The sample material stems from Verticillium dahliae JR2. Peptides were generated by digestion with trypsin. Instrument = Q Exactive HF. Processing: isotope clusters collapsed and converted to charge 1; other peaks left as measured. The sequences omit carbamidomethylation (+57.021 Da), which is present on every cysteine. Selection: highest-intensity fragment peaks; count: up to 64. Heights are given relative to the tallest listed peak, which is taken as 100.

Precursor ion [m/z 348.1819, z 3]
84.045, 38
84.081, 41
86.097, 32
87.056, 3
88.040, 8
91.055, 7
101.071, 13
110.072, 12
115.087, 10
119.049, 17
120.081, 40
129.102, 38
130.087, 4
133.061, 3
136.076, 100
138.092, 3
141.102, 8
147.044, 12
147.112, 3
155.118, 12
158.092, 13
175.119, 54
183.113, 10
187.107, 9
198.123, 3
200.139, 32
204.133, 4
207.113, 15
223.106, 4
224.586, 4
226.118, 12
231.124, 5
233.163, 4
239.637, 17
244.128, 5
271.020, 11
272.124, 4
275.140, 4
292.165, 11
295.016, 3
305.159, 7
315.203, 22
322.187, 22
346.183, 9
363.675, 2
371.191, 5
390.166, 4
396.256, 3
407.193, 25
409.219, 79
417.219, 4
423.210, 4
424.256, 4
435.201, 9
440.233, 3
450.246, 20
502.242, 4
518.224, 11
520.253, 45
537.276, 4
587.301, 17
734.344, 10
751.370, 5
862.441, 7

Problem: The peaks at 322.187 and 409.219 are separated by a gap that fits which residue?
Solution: Peak-to-peak difference 87.032; matches serine (S), residue mass 87.032.

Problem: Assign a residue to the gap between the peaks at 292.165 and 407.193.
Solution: The step is 115.028; aspartate (D) has residue mass 115.027 and matches it.

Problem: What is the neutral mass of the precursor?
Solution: The value is 1041.524 Da, the product of (m/z − 1.00728) and 3.

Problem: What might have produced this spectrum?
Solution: YKDVQSFR
Match probability: 0.99
Runners-up: n/a

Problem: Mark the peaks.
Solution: imm(Q-NH3) (84.045), imm(K-NH3) (84.081), imm(D) (88.040), imm(Q) (101.071), imm(F) (120.081), imm(Y) (136.076), y1-NH3 (158.092), y1 (175.119), internal KD (244.128), b2-NH3 (275.140), b2 (292.165), y2-NH3 (305.159), y2 (322.187), b3-NH3 (390.166), b3 (407.193), y3 (409.219), y7++ (440.233), y4-NH3 (520.253), y4 (537.276), y6-NH3 (734.344), y6 (751.370), y7-NH3 (862.441)

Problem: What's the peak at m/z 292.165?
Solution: m/z 292.165 = b2; the first 2 residues (YK), charge 1+.

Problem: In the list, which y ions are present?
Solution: y1, y2, y3, y4, y6 and y7.

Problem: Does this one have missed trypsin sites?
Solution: 1, after K2.

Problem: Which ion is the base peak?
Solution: The peak at m/z 136.076 belongs to imm(Y), i.e. the immonium ion of tyrosine.